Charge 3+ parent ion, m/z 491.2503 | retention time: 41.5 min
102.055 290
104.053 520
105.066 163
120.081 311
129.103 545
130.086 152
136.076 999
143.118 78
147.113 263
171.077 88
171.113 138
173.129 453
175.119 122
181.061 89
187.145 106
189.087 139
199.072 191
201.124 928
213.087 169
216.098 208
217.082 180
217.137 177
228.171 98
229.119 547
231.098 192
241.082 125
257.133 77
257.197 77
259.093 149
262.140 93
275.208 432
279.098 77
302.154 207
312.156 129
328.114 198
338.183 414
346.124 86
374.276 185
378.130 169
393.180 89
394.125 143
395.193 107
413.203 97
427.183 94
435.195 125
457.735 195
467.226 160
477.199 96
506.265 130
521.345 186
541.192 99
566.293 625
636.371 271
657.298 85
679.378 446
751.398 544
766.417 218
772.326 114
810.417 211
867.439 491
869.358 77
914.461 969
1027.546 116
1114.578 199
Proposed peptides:
1. VEESIYDDFVKK | confident
Chemical formula: C67H102N14O23
Monoisotopic mass: 1470.7242 Da
Error: +3.3 ppm
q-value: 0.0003
Neutral mass: 1470.729 Da
Termini: one end was not made by the enzyme
Order taken from the database: V1-E2
Peak assignments:
102.055 290 Imm-E
104.053 520 ?
105.066 163 ?
120.081 311 Imm-F
129.103 545 y1-H2O
130.086 152 y1-NH3
136.076 999 Imm-Y
143.118 78 ?
147.113 263 y1
171.077 88 ?
171.113 138 ?
173.129 453 ?
175.119 122 ?
181.061 89 ?
187.145 106 ?
189.087 139 int. ES-CO
199.072 191 int. ES-H2O
201.124 928 a2
213.087 169 ?
216.098 208 ?
217.082 180 int. ES
217.137 177 ?
228.171 98 int. VK
229.119 547 b2
231.098 192 int. EE-CO
241.082 125 int. EE-H2O
257.133 77 ?
257.197 77 y2-H2O
259.093 149 int. EE
262.140 93 ?
275.208 432 y2
279.098 77 int. YD
302.154 207 ?
312.156 129 ?
328.114 198 int. EES-H2O
338.183 414 ?
346.124 86 int. EES
374.276 185 y3
378.130 169 int. DDF
393.180 89 ?
394.125 143 int. YDD
395.193 107 ?
413.203 97 ?
427.183 94 b4-H2O
435.195 125 ?
457.735 195 y7 2+
467.226 160 ?
477.199 96 int. DDFV
506.265 130 ?
521.345 186 y4
541.192 99 int. YDDF
566.293 625 ?
636.371 271 y5
657.298 85 ?
679.378 446 ?
751.398 544 y6
766.417 218 ?
772.326 114 ?
810.417 211 ?
867.439 491 ?
869.358 77 ?
914.461 969 y7
1027.546 116 y8
1114.578 199 y9

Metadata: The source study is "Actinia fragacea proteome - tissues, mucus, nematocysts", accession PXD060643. The sample was sourced from Actinia fragacea. Protein digestion was performed with trypsin. Spectra were recorded on Q Exactive HF using HCD fragmentation.